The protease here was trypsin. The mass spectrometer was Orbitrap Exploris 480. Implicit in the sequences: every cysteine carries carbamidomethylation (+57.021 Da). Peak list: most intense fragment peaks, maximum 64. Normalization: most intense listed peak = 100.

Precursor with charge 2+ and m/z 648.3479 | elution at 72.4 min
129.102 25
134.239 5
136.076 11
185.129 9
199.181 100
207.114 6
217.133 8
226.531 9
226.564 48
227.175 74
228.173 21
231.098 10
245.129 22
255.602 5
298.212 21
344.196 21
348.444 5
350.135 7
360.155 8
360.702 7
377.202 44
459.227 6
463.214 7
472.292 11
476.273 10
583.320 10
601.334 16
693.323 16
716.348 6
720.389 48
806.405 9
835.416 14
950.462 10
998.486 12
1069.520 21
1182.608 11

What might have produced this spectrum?
ILAYDPFVKET (0.99)

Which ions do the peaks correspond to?
Imm-Y at 136.076, internal-LA at 185.129, a2 at 199.181, internal-PF-CO at 217.133, b2 at 227.175, y2-H2O at 231.098, internal-PF at 245.129, b3 at 298.212, internal-PFV at 344.196, internal-AYD at 350.135, internal-DPF at 360.155, y6 2+ at 360.702, y3 at 377.202, internal-DPFV at 459.227, internal-PFVK at 472.292, y4 at 476.273, internal-PFVKE at 601.334, y6 at 720.389, y7 at 835.416, y8 at 998.486, y9 at 1069.520, y10 at 1182.608

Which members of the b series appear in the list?
b2 and b3.

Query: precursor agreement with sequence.
Theoretical m/z 648.3477; mass error +0.3 ppm.

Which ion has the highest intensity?
That peak, m/z 199.181, is a2: the first 2 residues (IL), charge 1+, minus CO.